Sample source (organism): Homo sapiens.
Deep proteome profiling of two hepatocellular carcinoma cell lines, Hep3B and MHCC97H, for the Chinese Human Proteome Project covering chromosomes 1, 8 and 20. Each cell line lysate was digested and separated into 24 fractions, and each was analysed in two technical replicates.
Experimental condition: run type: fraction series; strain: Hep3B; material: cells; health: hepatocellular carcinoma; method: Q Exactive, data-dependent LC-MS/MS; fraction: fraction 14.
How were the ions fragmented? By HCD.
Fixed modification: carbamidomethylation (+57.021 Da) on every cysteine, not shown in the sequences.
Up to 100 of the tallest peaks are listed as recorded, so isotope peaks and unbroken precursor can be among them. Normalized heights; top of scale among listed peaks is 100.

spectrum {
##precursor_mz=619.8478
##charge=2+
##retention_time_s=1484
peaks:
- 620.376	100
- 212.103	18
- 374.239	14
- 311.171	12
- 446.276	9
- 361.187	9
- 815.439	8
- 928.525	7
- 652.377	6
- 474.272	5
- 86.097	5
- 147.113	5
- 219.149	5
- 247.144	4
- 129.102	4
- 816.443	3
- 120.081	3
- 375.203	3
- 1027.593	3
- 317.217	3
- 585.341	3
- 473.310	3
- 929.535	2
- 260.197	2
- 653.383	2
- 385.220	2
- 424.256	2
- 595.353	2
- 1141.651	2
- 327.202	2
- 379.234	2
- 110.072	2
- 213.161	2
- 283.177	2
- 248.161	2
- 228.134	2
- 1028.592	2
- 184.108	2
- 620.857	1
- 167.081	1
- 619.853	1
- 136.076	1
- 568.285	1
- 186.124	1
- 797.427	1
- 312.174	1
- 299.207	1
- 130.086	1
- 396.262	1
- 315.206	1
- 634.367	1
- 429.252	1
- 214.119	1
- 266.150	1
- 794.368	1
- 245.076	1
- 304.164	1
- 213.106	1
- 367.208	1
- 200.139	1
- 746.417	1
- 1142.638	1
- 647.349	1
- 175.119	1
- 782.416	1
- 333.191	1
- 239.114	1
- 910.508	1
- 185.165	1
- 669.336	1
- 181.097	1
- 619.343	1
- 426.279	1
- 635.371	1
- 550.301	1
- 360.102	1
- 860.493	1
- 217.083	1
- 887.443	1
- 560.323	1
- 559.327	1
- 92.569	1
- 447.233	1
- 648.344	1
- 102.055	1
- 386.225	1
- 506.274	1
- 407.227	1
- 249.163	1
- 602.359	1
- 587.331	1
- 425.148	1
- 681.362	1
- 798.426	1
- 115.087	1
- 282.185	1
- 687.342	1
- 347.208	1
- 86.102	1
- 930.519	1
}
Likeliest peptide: PNVLYGPLHTK
How sure: very strong, 99%
PTMs: none | Molecular formula: C58H91N15O15 | Calculated mass: 1237.6819 Da | Precursor mass error: -0.7 ppm | Bonds covered: 8 of 10 | Protein: Alpha-aminoadipic semialdehyde dehydrogenase (ALDH7A1, P49419) | Organism: Homo sapiens | Stretches of unproven order: P1-N2, P7-L8
Fragment assignments: 86.097 (imm L/I), 110.072 (imm H), 129.102 (y1-H2O), 130.086 (y1-NH3), 136.076 (imm Y), 147.113 (y1), 184.108 (a2), 185.165 (int(VL-CO)), 186.124 (int(NV-CO)), 212.103 (b2), 213.106 (b2 isotope), 213.161 (int(VL)), 214.119 (int(NV)), 239.114 (int(HT)), 248.161 (y2), 249.163 (y2 isotope), 283.177 (a3), 311.171 (b3), 312.174 (b3 isotope), 327.202 (int(NVL)), 367.208 (y3-H2O), 385.220 (y3), 386.225 (y3 isotope), 396.262 (a4), 407.227 (b4-NH3), 424.256 (b4), 595.353 (y5), 634.367 (y6-H2O), 635.371 (y6-H2O isotope), 652.377 (y6), 653.383 (y6 isotope), 797.427 (y7-H2O), 798.426 (y7-H2O isotope), 815.439 (y7), 816.443 (y7 isotope), 910.508 (y8-H2O), 928.525 (y8), 929.535 (y8 isotope), 1027.593 (y9), 1028.592 (y9 isotope)